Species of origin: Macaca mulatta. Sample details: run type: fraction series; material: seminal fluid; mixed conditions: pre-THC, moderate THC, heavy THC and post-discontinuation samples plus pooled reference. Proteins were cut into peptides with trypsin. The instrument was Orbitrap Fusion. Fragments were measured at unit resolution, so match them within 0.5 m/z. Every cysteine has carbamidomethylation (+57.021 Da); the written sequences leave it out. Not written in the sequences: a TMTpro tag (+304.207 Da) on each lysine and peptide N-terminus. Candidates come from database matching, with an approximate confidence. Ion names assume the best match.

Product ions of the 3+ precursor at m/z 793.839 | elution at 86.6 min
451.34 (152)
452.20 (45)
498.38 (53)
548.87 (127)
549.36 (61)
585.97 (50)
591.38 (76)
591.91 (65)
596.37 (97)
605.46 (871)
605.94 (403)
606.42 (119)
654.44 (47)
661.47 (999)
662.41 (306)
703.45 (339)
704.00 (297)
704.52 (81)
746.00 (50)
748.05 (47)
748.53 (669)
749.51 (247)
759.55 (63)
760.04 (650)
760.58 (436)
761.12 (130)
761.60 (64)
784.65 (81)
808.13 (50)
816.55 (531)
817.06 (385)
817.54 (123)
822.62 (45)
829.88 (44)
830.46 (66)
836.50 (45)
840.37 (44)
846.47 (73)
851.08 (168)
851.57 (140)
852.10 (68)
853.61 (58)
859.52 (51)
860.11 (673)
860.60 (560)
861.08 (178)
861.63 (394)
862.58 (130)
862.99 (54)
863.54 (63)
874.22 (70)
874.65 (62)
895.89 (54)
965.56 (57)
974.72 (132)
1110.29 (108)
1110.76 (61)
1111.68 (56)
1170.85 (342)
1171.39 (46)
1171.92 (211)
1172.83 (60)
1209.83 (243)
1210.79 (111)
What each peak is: 451.34 = y1+ +K; 661.47 = y3+ +PL; 748.53 = y4+ +S; 861.63 = y5+ +I; 974.72 = y6+ +I; 1170.85 = y8+ +PV; 585.97 = y8++; 498.38 = b3++ +KEE; 548.87 = b4++ +T; 1209.83 = b5+ +I; 605.46 = b5++; 703.45 = b7++ +PV; 760.04 = b8++ +I; 816.55 = b9++ +I; 860.11 = b10++ +S; 851.08 = b10-H2O++; 452.20 = y1+ isotope; 662.41 = y3+ isotope; 749.51 = y4+ isotope; 862.58 = y5+ isotope; 1210.79 = b5+ isotope
Interpretation: KEETIPVIISPLK 99%
Modifications: only the fixed ones; Formula: C92[13C]21H194N18[15N]6O29; Matched intensity: 59%; Precursor neutral mass: 2378.495 Da; Residues the ladder does not order: K1-E3, P6-V7, P11-L12